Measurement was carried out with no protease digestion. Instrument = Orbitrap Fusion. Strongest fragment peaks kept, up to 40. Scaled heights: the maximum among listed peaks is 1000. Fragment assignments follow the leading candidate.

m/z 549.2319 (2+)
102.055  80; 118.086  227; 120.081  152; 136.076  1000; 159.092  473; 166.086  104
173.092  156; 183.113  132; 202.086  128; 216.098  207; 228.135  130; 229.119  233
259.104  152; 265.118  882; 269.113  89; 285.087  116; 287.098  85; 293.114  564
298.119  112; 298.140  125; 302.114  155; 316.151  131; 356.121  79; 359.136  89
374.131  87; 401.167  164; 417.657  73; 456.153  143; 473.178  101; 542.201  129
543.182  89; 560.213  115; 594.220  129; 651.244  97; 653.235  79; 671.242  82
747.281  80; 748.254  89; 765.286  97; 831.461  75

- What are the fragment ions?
    118.086 y1+
  293.114 b2+
  594.220 b4+
  651.244 b5+
  765.286 b6+
  228.135 y2-H2O+
  229.119 y2-NH3+
  316.151 y3-NH3+
  747.281 b6-H2O+
  748.254 b6-NH3+
  265.118 a2+
  216.098 int SQ
  259.104 int GNS
  287.098 int DGN
  302.114 int WD
  359.136 int WDG
  374.131 int DGNS
  473.178 int WDGN
  102.055 immonium E
  136.076 immonium Y
  159.092 immonium W

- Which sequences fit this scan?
  * YEWDGNSQV	99%

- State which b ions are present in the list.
  b2, b4, b5 and b6.